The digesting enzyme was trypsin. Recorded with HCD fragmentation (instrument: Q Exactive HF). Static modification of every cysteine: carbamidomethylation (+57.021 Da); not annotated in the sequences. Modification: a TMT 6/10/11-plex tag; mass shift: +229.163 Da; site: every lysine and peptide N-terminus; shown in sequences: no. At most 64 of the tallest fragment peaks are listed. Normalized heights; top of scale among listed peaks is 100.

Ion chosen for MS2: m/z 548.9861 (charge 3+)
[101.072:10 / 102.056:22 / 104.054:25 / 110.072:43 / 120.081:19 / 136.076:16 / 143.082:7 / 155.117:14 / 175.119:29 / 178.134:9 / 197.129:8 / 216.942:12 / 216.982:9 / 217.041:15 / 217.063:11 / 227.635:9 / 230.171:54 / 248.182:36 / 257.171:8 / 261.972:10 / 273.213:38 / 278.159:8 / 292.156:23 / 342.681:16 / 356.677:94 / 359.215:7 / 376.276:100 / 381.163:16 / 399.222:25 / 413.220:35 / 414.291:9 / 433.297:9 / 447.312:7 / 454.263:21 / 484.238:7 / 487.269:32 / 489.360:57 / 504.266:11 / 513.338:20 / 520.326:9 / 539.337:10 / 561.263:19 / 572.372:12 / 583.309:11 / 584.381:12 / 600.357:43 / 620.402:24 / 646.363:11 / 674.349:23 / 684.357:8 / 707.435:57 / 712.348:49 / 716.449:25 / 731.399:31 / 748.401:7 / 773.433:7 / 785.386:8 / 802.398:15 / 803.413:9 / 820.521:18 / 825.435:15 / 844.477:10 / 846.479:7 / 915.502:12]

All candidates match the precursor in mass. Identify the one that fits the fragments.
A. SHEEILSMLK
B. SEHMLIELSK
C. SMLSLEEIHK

Chosen: A (SHEEILSMLK).

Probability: 0.99
Peak assignments: 376.276: y(1) | 489.360: y(2) | 620.402: y(3) | 707.435: y(4) | 820.521: y(5) | 454.263: b(2) | 227.635: b(2)++ | 583.309: b(3) | 292.156: b(3)++ | 712.348: b(4) | 356.677: b(4)++ | 825.435: b(5) | 413.220: b(5)++ | 684.357: a(4) | 102.056: immonium E | 104.054: immonium M | 110.072: immonium H | 230.171: tag ion